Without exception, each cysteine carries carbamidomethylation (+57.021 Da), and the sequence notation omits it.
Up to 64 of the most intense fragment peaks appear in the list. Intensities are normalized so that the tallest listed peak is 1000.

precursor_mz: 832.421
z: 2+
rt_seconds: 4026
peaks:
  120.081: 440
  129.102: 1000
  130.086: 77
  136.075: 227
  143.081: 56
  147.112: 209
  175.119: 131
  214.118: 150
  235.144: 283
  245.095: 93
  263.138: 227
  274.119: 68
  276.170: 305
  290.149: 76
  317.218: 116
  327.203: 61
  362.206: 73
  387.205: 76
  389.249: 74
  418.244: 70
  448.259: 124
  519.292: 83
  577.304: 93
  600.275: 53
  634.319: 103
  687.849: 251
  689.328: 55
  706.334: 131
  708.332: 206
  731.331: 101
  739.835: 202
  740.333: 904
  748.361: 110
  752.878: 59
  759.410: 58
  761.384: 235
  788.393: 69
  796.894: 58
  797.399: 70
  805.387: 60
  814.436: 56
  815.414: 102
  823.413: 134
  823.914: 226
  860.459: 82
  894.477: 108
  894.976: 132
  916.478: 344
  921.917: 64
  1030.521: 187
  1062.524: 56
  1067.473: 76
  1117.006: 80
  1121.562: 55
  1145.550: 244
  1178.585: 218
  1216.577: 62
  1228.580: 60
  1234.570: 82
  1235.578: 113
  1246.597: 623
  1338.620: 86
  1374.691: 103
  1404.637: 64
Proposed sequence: AAFKTDNPIEEMGIK
Probability: 99%
PTMs: none
Elemental formula: C73H118N18O24S
Calculated mass: 1662.8287 Da
Share of listed intensity explained: 56%
Cleavages seen: 12 of 14
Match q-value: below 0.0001
Order not fixed by the main ion series: P8-E10
Peaks accounted for: y1-H2O at 129.102, y11 at 1246.597, imm. F at 120.081, y8 at 916.478, int. FK at 276.170, y12^2+ at 687.849, y10 at 1145.550, y13^2+ at 761.384, parent-NH3^2+ at 823.914, y1 at 147.112, y9 at 1030.521, parent-H2O^2+ at 823.413, y4 at 448.259, y3 at 317.218, b7 at 748.361, y12 at 1374.691, b6 at 634.319, b7-NH3 at 731.331, y5 at 577.304, b5 at 519.292, y1-NH3 at 130.086, b3 at 290.149, b4 at 418.244, y14^2+ 13C at 797.399, y14-NH3^2+ at 788.393, b13 at 1404.637, b11 at 1216.577, y11-H2O at 1228.580, y14^2+ at 796.894, b2 at 143.081

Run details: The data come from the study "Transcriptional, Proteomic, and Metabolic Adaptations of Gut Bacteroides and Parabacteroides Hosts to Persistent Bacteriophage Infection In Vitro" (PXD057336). Digested with trypsin. Mass spectrometer: Orbitrap Exploris 480. Fragmentation method: HCD.